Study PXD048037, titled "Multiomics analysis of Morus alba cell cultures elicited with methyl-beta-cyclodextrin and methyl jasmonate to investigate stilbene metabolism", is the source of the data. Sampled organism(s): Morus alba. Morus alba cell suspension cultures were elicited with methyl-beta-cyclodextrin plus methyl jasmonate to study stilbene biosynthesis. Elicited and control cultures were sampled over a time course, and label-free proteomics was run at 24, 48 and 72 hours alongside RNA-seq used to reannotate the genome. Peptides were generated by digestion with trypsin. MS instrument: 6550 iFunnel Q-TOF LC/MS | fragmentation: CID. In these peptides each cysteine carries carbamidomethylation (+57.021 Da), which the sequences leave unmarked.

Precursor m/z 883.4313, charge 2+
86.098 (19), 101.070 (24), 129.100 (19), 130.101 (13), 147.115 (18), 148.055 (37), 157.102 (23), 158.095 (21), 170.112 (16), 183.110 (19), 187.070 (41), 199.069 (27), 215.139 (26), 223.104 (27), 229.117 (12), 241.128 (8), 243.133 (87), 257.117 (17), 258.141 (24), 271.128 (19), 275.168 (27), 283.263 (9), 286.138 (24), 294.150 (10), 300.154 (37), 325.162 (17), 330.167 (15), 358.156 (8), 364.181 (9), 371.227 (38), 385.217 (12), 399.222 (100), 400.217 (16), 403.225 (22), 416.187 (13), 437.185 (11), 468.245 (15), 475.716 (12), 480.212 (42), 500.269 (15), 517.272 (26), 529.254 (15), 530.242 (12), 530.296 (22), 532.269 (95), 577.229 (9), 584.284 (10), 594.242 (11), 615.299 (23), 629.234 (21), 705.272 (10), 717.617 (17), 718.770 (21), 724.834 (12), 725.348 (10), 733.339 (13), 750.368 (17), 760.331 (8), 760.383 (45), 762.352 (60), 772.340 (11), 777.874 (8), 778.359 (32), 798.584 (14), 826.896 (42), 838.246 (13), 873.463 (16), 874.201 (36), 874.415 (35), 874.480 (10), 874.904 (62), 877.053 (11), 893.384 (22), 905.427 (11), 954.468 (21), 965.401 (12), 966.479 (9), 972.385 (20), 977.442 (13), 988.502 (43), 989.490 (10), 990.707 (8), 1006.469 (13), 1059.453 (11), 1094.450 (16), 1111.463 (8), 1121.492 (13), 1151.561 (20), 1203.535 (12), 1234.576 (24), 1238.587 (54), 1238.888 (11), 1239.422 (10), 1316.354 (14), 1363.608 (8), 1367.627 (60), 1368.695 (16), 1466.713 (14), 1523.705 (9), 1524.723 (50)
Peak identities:
mz,ion
147.115,y1
275.168,y2
403.225,y3
532.269,y4
760.383,y6
873.463,y7
988.502,y8
1151.561,y9
1238.587,y10
1367.627,y11
1466.713,y12
1523.705,y13
762.352,y13^2
826.896,y14^2
243.133,b2
300.154,b3
399.222,b4
615.299,b6
778.359,b7
893.384,b8
1006.469,b9
1121.492,b10
1234.576,b11
1363.608,b12
129.100,y1-H2O
258.141,y2-NH3
385.217,y3-H2O
724.834,y12-H2O^2
725.348,y12-NH3^2
215.139,a2
371.227,a4
750.368,a7
874.415,prec-H2O^2
874.904,prec-NH3^2
187.070,internal EG
229.117,internal VE
286.138,internal EGV
358.156,internal DIE
86.098,Imm-L/I
101.070,Imm-Q
Candidate sequences:
  LEGVESYDIDIEQQK, 99%
Modified residues: none; Elemental formula: C76H120N18O30; Precursor mass error: +3.6 ppm; Explained intensity: 57%; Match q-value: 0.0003; Residues whose order the peaks leave open: none